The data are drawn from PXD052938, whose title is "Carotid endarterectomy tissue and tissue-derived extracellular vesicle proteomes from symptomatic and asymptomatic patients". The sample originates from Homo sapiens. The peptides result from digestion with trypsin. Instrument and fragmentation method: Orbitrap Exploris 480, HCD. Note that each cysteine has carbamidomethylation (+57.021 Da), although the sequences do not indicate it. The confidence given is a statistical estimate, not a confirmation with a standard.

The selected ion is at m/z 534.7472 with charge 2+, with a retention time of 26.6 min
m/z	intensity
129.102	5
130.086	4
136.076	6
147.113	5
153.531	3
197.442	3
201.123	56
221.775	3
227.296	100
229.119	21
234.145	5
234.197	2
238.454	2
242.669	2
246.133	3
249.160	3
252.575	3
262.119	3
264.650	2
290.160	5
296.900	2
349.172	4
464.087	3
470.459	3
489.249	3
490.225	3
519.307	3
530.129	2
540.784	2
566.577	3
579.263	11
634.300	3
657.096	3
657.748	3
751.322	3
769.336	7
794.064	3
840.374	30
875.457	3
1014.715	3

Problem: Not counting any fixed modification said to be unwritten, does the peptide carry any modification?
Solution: Reportable modification: yes; oxidation to kynurenine on W4.

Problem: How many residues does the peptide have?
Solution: Residue count: 9.

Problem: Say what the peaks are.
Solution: 147.11 -> y1 +K, 234.15 -> y2 +S, 349.17 -> y3 +D, 579.26 -> y5 +TE, 769.34 -> y6 +W(+3.99), 840.37 -> y7 +A, 229.12 -> b2 +DI, 490.23 -> b4 +AW(+3.99), 129.10 -> y1-H2O, 130.09 -> y1-NH3, 751.32 -> y6-H2O, 201.12 -> a2, 262.12 -> AW(+3.99) internal

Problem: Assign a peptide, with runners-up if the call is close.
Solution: DIAW(+3.99)TEDSK
Confidence in the match: probable, 90%
Could also be: none in contention

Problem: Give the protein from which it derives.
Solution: WD repeat-containing protein 1 (WDR1, O75083), residues 107 to 115.

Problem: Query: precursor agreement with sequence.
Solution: Theoretical m/z = 534.7458, thus error = +2.6 ppm.

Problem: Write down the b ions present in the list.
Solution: b2 and b4.

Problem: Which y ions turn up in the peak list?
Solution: y1, y2, y3, y5, y6 and y7.